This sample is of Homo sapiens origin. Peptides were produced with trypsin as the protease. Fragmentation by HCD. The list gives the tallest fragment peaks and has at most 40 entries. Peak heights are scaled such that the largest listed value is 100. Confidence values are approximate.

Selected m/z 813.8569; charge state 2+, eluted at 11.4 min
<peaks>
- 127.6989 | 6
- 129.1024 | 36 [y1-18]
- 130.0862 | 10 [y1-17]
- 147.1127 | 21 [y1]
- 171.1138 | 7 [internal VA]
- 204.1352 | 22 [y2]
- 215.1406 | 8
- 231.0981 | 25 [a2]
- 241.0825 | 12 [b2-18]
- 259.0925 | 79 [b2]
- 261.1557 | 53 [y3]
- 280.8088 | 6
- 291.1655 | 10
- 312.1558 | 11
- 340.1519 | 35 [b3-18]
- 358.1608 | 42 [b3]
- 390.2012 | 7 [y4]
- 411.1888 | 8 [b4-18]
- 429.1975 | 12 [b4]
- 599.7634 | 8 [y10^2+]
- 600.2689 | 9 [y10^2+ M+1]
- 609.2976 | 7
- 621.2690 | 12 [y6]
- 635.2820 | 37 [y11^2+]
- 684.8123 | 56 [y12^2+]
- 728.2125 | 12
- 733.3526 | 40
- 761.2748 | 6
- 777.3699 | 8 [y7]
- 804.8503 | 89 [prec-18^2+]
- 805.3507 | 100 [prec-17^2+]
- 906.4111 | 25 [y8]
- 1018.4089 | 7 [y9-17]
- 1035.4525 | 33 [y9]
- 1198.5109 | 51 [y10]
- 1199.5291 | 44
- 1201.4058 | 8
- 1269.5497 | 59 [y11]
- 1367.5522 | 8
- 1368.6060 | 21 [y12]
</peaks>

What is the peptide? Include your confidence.
1. EEVAYEERAC[+57.0215]EGGK - almost certain

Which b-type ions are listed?
b2, b3 and b4.

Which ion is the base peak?
Ion: prec-17^2+. m/z: 805.3507. Corresponds to the whole peptide after loss of ammonia.